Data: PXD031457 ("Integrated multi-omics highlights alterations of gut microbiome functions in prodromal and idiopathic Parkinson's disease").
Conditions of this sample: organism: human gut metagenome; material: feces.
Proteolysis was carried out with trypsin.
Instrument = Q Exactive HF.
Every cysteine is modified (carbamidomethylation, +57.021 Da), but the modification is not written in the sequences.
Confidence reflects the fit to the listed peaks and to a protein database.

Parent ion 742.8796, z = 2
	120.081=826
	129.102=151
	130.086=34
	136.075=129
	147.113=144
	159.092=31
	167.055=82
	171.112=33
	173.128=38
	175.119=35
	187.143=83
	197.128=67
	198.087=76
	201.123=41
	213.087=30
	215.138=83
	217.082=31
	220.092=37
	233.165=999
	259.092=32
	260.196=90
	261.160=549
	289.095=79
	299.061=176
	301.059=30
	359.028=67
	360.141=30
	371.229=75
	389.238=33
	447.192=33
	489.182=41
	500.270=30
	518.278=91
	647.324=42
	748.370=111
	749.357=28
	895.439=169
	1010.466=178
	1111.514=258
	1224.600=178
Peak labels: {"Imm-F": 120.081, "y1-18": 129.102, "y1-17": 130.086, "y1": 147.113, "LT-28 internal": 187.143, "LT-18 internal": 197.128, "LT internal": 215.138, "TD internal": 217.082, "a2": 233.165, "EE internal": 259.092, "y2": 260.196, "b2": 261.160, "TEE internal": 360.141, "y3-18": 371.229, "y3": 389.238, "TEEE internal": 489.182, "y4-18": 500.270, "y4": 518.278, "y5": 647.324, "y6": 748.370, "y7": 895.439, "y8": 1010.466, "y9": 1111.514, "y10": 1224.600}
Peptide call: LFLTDFTEEELK, 50%; alternatively LFITDFTEEELK, 50%
The I/L forms fit the peaks equally well.
Neutral mass: 1483.745 Da